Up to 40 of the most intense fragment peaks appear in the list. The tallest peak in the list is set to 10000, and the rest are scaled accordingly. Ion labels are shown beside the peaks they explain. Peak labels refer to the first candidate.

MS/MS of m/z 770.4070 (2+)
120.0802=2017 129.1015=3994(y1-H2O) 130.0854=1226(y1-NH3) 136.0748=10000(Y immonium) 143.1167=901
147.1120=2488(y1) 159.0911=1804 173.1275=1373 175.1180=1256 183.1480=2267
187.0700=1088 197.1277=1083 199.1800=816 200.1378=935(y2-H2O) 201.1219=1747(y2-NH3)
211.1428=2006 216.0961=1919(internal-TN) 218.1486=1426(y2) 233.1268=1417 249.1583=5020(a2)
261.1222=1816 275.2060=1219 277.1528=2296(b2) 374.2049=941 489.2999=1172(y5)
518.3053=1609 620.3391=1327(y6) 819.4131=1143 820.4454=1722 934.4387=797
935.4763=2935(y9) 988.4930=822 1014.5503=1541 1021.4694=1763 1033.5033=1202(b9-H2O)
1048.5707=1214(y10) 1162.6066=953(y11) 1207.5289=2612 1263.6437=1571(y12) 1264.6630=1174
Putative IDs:
1. LYTNLDTVMSAIAK (99%)
Formula: C68H114N16O22S
Precursor mass error: -1.3 ppm
Matched intensity: 56%
Cleavages seen: 8 of 13
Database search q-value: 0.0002

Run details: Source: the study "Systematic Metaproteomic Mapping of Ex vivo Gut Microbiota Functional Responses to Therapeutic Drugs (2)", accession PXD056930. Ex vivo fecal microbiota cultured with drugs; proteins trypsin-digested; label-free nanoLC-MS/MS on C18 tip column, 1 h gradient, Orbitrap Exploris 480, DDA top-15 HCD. Experimental condition: organism: human gut metagenome; material: feces (ex vivo cultured gut microbiota). Proteolytic enzyme: trypsin. How were the spectra acquired? On Orbitrap Exploris 480, using HCD.